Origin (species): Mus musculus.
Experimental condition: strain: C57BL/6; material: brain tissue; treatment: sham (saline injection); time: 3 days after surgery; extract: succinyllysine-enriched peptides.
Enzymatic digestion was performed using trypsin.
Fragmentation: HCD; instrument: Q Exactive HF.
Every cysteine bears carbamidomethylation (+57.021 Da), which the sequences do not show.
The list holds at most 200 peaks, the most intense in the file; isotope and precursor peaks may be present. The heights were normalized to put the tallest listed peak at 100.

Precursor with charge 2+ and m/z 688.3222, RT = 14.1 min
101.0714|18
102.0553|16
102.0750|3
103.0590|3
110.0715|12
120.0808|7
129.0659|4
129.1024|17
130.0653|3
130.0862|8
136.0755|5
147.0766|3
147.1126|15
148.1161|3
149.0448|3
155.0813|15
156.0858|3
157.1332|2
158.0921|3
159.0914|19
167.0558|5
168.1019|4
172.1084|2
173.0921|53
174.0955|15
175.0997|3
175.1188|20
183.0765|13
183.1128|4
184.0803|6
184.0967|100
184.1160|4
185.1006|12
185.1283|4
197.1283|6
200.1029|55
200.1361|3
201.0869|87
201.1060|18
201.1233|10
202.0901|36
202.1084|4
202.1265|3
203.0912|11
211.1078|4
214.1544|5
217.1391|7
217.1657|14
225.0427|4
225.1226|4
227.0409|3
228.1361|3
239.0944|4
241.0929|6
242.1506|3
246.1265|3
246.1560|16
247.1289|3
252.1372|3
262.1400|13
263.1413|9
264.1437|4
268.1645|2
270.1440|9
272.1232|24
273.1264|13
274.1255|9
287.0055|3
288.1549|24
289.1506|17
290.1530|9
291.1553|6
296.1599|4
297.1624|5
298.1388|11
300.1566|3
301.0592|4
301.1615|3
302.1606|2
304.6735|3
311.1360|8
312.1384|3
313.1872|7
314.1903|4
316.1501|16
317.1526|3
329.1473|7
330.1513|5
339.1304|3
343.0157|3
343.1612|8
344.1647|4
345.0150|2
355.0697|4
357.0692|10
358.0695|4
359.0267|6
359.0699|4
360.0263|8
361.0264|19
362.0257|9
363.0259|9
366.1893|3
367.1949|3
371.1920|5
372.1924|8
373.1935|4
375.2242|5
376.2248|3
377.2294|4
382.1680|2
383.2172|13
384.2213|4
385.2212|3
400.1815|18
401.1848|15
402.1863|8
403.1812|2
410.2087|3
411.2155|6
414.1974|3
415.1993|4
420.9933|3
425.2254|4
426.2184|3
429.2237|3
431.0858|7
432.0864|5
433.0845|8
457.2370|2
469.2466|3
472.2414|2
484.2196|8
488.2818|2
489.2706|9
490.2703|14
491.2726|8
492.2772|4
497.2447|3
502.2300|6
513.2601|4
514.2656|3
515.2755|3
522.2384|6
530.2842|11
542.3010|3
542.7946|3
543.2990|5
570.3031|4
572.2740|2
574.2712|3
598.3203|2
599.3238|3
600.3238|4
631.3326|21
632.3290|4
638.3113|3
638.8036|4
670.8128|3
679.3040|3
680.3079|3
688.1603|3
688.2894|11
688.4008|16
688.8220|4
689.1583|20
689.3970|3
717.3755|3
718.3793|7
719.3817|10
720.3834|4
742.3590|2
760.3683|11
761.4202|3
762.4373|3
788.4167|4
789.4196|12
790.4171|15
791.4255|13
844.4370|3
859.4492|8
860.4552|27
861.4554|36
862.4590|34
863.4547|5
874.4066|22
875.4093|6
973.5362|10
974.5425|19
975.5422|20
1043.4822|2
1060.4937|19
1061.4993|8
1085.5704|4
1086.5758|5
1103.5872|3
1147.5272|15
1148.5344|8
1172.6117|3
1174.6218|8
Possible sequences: {"K[+100.0160]SWNETFHAR": 0.90}
Precursor mass error: -1.3 ppm; Matched intensity: 19%; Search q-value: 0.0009; Residues the ladder does not order: none
Fragment ions: 102.0553 Imm-E; 103.0590 Imm-E isotope; 110.0715 Imm-H; 120.0808 Imm-F; 158.0921 y(1)-NH3; 159.0914 Imm-W; 175.1188 y(1); 201.1233 a(1); 202.1265 a(1) isotope; 246.1560 y(2); 288.1549 a(2); 298.1388 b(2)-H2O; 316.1501 b(2); 317.1526 b(2) isotope; 366.1893 y(3)-NH3; 383.2172 y(3); 384.2213 y(3) isotope; 484.2196 b(3)-H2O; 502.2300 b(3); 513.2601 y(4)-NH3; 522.2384 y(8)-NH3++; 530.2842 y(4); 574.2712 y(9)++; 631.3326 y(5); 742.3590 y(6)-H2O; 760.3683 y(6); 874.4066 y(7); 875.4093 y(7) isotope; 1060.4937 y(8); 1061.4993 y(8) isotope; 1147.5272 y(9); 1148.5344 y(9) isotope